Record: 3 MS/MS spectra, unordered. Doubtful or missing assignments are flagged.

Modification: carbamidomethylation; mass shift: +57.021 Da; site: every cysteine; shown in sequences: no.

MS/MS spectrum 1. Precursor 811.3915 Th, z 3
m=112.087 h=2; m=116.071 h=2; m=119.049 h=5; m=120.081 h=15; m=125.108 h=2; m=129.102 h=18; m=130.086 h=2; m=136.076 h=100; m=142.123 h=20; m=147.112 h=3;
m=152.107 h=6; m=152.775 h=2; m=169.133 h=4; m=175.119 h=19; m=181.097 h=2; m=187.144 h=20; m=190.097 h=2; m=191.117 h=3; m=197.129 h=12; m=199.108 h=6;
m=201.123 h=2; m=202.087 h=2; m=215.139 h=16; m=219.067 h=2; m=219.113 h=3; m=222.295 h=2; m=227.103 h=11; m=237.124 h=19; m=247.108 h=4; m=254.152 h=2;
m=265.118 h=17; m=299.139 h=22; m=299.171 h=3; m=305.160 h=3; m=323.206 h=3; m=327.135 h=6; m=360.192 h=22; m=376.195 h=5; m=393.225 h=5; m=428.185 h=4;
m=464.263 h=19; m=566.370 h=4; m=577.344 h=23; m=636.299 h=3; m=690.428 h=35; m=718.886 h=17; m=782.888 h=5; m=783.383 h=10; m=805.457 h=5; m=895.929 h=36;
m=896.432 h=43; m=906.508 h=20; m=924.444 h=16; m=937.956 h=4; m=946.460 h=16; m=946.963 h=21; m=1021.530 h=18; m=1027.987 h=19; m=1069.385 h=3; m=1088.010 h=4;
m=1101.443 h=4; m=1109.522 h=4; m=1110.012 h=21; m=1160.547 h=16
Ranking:
#1 LTYYTPEYETKDTDILAAFR + a sodium ion in place of a proton (+21.982 Da) (site open) 90%
Measured neutral mass: 2431.153 Da
Fragment annotation: Y immonium = 136.076; y(15)^2+ iso1 = 896.432; y(15)^2+ = 895.929; y(6) = 690.428; y(5) = 577.344; b(3)-H2O = 360.192; internal YY-CO = 299.139; y(16)^2+ iso1 = 946.963; a(2) = 187.144; y(8) = 906.508; y(4) = 464.263; y(1) = 175.119; y(17)^2+ = 1027.987; internal TY-CO = 237.124; y(9) = 1021.530; internal TY = 265.118; b(2) = 215.139; y(16)^2+ = 946.460; F immonium = 120.081; b(2)-H2O = 197.129; internal PE = 227.103; internal YY = 327.135; internal TP = 199.108; y(3) = 393.225; y(13)^2+ = 782.888; y(3)-NH3 = 376.195; y(7) = 805.457; y(18)^2+ = 1109.522; internal TY-H2O = 247.108; y(16)-NH3^2+ = 937.956; internal TYY = 428.185; internal AF = 219.113; y(2)-NH3 = 305.160; internal AF-CO = 191.117; internal TP-H2O = 181.097; R-NH3 immonium = 112.087

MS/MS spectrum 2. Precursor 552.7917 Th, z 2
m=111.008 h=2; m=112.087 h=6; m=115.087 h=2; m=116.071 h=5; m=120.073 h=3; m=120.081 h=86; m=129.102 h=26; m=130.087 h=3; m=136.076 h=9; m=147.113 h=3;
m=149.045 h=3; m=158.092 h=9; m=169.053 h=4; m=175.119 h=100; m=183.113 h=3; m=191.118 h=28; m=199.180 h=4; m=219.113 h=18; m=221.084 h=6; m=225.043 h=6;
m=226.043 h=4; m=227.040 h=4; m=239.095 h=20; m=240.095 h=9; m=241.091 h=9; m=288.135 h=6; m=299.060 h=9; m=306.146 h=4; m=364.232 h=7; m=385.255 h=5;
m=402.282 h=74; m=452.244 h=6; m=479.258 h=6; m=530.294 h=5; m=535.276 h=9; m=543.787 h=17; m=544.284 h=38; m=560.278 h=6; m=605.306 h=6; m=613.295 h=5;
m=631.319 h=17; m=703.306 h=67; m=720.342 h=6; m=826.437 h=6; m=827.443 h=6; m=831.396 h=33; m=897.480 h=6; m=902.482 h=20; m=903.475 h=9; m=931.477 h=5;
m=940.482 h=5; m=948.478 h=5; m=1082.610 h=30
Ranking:
#1 FASFIDKVR and a sodium ion in place of a proton (+21.982 Da), position not fixed by the fragments 85%
#2 other 15%
Measured neutral mass: 1103.569 Da
Fragment annotation: y(1) = 175.119; F immonium = 120.081; y(3) = 402.282; b(6) = 703.306; p-NH3^2+ = 544.284; b(7) = 831.396; a(2) = 191.118; b(2) = 219.113; p-H2O^2+ = 543.787; y(1)-NH3 = 158.092; b(3)-H2O = 288.135; y(8)^2+ = 479.258; R-NH3 immonium = 112.087; y(8)-NH3 = 940.482; y(3)-NH3 = 385.255; b(3) = 306.146

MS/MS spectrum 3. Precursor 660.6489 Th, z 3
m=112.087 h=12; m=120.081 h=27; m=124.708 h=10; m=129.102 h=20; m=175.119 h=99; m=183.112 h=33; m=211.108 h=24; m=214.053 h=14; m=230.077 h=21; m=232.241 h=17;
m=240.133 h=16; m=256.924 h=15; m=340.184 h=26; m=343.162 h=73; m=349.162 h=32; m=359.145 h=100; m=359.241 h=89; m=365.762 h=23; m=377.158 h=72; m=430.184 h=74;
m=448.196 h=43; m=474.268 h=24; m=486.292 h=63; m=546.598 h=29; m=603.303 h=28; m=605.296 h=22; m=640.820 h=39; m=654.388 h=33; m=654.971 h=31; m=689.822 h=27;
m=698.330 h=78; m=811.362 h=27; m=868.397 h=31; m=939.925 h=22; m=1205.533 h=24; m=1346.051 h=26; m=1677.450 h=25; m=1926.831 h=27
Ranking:
#1 LNDLEDALQQAKEDLAR plus a calcium ion in place of two protons (+37.947 Da), site not determined 40%
#2 other 60%
Measured neutral mass: 1978.925 Da
Fragment annotation: y(1) = 175.119; y(3) = 359.241; y(12)^2+ = 698.330; b(3) = 343.162; y(11)^2+ = 640.820; p-NH3^3+ = 654.971; y(15)-NH3^2+ = 868.397; y(14)^3+ = 546.598; y(12)-NH3^2+ = 689.822; b(14)^2+ = 811.362; y(4) = 474.268; b(2)-NH3 = 211.108; y(10)^2+ = 605.296; internal ND = 230.077; R-NH3 immonium = 112.087

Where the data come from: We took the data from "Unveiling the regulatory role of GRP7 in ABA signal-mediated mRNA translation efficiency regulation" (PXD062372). Species of origin: Arabidopsis thaliana. Proteolytic enzyme: trypsin. Which fragmentation method? HCD.